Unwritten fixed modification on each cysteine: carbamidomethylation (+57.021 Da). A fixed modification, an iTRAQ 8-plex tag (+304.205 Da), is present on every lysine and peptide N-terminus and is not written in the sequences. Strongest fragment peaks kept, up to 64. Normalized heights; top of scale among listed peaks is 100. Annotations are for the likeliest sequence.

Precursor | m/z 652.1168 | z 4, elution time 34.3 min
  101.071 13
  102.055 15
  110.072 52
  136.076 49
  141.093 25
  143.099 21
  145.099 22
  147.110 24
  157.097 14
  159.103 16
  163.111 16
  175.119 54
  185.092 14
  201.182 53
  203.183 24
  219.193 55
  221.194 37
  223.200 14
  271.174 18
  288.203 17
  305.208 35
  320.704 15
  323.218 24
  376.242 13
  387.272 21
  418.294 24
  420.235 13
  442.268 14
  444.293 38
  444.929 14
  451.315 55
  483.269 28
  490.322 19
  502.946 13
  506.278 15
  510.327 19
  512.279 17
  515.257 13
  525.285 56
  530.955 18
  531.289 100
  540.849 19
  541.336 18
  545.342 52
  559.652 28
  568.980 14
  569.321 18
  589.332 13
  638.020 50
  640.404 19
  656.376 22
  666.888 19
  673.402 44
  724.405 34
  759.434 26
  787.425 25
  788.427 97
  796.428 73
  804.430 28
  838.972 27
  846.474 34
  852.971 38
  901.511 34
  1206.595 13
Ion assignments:
175.12 → y1 +R
288.20 → y2 +I
387.27 → y3 +V
444.29 → y4 +G
545.34 → y5 +T
673.40 → y6 +Q
788.43 → y7 +D
901.51 → y8 +I
418.29 → b1 +I
490.32 → b3²⁺ +KE
540.85 → b4²⁺ +T
666.89 → b6²⁺ +HD
444.93 → b6³⁺
724.41 → b7²⁺ +D
483.27 → b7³⁺
512.28 → b8³⁺ +S
796.43 → b9²⁺ +G
531.29 → b9³⁺
852.97 → b10²⁺ +L
568.98 → b10³⁺
271.17 → y2-NH3
656.38 → y6-NH3
787.43 → b9-H2O²⁺
157.10 → int. GV
101.07 → imm Q
102.06 → imm E
110.07 → imm H
Possible peptides:
  IKETHDDSGLIDQTGVIR [near certain]
Modified residues: only the fixed ones
Chemical formula: C98[13C]14H189N31[15N]2O37
Precursor error: +1.9 ppm
Matched intensity: 49%
Bonds covered: 15 of 17
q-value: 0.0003
Protein's organism: Penaeus vannamei
Measured neutral mass: 2604.438 Da
Stretches of unproven order: K2-E3, H5-D6

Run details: Taxon: Penaeus vannamei. Experimental condition: material: hepatopancreas; treatment: white spot syndrome virus infection; time: 12 h post infection. Proteins were subjected to digestion with trypsin. What were the spectra measured on? Q Exactive HF.